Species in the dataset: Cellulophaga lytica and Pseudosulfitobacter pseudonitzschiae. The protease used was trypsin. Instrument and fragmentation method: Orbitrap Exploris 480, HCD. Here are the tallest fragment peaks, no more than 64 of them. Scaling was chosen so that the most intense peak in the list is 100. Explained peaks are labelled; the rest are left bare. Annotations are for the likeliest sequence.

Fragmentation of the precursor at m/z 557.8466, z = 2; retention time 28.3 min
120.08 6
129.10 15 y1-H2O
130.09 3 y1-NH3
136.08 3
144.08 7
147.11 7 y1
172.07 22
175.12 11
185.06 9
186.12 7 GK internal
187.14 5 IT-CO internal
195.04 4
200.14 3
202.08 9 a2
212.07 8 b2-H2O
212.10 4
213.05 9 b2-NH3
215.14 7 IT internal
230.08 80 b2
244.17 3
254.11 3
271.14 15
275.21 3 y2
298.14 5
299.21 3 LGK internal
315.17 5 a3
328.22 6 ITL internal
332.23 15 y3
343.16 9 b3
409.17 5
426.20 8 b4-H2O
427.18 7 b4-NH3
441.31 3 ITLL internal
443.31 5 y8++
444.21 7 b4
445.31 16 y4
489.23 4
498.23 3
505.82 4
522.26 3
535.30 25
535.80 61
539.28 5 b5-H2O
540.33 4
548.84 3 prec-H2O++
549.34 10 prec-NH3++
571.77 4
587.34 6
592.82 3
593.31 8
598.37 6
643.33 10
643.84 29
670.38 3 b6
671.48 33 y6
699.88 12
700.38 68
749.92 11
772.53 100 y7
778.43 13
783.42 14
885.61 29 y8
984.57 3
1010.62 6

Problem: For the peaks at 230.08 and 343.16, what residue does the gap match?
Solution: Delta = 113.08; match: leucine or isoleucine (L/I) (residue mass 113.08).

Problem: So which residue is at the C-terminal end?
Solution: Lysine, K.

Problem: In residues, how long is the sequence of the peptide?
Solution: The peptide is 10 residues long.

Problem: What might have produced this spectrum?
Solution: DNITLLLGKK - near certain

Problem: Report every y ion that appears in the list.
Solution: y1, y2, y3, y4, y6, y7 and y8.

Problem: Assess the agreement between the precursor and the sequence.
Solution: Against the calculated m/z of 557.8452, the error is +2.6 ppm.